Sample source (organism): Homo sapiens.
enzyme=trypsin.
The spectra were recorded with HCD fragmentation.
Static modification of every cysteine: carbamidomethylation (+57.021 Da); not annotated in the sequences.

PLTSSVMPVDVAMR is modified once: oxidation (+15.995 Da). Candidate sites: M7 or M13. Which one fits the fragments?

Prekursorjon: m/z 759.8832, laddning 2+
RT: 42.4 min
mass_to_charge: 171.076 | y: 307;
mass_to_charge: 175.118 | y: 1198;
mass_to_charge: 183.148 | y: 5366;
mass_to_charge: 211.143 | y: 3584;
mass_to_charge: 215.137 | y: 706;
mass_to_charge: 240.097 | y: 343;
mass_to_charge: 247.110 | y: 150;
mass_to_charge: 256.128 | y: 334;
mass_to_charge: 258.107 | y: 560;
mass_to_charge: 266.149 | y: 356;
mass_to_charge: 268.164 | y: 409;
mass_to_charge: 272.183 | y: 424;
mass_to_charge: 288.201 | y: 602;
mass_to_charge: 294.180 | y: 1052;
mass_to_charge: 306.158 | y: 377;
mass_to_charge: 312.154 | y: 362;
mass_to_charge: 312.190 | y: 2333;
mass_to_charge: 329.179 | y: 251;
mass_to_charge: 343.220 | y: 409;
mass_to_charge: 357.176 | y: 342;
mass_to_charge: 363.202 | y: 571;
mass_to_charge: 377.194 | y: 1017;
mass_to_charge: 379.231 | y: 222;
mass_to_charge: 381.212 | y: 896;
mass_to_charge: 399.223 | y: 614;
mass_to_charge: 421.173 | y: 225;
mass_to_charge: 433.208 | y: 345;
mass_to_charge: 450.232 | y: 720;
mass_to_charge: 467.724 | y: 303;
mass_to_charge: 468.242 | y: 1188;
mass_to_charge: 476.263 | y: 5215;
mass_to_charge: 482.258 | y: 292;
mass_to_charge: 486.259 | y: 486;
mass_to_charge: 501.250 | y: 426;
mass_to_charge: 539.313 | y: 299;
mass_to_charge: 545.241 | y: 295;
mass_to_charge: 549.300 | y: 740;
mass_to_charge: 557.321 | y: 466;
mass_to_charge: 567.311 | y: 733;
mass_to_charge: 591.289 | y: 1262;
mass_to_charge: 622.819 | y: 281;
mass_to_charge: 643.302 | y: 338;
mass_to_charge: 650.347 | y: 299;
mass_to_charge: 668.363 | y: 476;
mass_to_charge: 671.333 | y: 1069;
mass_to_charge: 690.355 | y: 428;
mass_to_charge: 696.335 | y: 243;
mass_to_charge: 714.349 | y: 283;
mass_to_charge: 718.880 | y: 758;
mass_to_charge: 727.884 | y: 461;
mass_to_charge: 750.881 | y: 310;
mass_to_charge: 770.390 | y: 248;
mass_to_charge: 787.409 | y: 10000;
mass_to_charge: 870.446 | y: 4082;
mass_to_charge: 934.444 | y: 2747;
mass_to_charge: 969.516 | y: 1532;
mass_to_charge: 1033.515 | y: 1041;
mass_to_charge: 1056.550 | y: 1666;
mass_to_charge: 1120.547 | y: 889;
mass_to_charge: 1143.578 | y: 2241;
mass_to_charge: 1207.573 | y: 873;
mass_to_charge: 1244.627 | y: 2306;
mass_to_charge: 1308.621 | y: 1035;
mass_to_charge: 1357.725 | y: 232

The modification is placed on M7, which gives PLTSSVM[Oxidation]PVDVAMR. M7 accounts for y4 at 476.263, y5 at 591.289 and y7 at 787.409, which M13 cannot do.

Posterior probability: 99%
Ion assignments:
m/z 175.118: y1 +R
m/z 306.158: y2 +M
m/z 377.194: y3 +A
m/z 476.263: y4 +V
m/z 591.289: y5 +D
m/z 690.355: y6 +V
m/z 787.409: y7 +P
m/z 934.444: y8 +M[Oxidation]
m/z 467.724: y8++
m/z 1033.515: y9 +V
m/z 1120.547: y10 +S
m/z 1207.573: y11 +S
m/z 1308.621: y12 +T
m/z 211.143: b2 +PL
m/z 312.190: b3 +T
m/z 399.223: b4 +S
m/z 770.390: y7-NH3
m/z 870.446: y8-CH4SO
m/z 969.516: y9-CH4SO
m/z 1056.550: y10-CH4SO
m/z 1143.578: y11-CH4SO
m/z 1244.627: y12-CH4SO
m/z 294.180: b3-H2O
m/z 381.212: b4-H2O
m/z 468.242: b5-H2O
m/z 567.311: b6-H2O
m/z 714.349: b7-H2O
m/z 183.148: a2
m/z 727.884: precursor-CH4SO++
m/z 750.881: precursor-H2O++
m/z 215.137: internal LT
m/z 247.110: internal VM[Oxidation]
m/z 312.154: internal PVD
m/z 421.173: internal SSVM[Oxidation]
m/z 482.258: internal PVDVA